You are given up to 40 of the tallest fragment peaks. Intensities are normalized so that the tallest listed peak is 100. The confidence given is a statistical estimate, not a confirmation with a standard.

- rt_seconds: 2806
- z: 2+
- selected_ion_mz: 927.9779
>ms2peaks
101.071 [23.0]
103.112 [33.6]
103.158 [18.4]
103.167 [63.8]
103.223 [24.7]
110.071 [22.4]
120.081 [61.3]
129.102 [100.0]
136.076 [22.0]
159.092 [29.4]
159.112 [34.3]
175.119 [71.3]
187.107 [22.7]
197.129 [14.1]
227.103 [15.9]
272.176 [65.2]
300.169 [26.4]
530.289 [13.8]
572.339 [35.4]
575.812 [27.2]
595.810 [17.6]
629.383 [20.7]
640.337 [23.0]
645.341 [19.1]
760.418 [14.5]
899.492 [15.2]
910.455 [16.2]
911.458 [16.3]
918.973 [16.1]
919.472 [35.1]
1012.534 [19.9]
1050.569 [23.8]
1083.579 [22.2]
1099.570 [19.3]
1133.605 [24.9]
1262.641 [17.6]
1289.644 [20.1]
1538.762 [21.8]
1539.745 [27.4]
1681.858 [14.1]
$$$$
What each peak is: y1 +R at 175.119, y5 at 629.383, y6 +M at 760.418, y9^2 +SFR at 575.812, y10^2 +E at 640.337, b2 +WI at 300.169, y7-NH3 at 899.492, y9-NH3 at 1133.605, y10-NH3 at 1262.641, y12-NH3 at 1538.762, a2 at 272.176, prec-H2O^2 at 918.973, prec-NH3^2 at 919.472, imm. F at 120.081, imm. W at 159.092
Leading candidate: WIFEESFRMPLIMR
Confidence: 90%
Not ruled out: n/a
Molecular formula: C87H131N21O20S2
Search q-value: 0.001
Residues whose order the peaks leave open: W1-I2, F3-E4, S6-R8, P10-M13

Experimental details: The sample analysed here came from Akkermansia muciniphila ATCC BAA-835. Recorded for this sample: strain: MucT (ATCC BAA-835); material: cells; medium: basal medium; treatment: vehicle control; time: 21 h. The protein sample was treated with trypsin for digestion. Instrument: Orbitrap Exploris 480 (fragmentation by HCD).